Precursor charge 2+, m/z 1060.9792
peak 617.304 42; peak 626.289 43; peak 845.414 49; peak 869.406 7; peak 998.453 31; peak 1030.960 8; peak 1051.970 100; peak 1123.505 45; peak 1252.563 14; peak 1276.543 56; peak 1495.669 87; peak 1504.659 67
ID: [+27.9949]-RIGFDLDYDEKDSSYNR
Posterior probability: 0.35
Measured neutral mass: 2119.944 Da
What each peak is:
617.304 → b5
626.289 → y5
845.414 → b7
869.406 → y7
998.453 → y8
1051.970 → parent-H2O++
1123.505 → b9
1276.543 → y10
1495.669 → b12
1504.659 → y12

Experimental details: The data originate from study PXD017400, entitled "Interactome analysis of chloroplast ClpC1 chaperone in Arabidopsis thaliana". The sample was taken from Arabidopsis thaliana. Conditions of this sample: material: rosette leaf, StrepTactin affinity eluate. Enzyme: trypsin. The instrument was Q Exactive.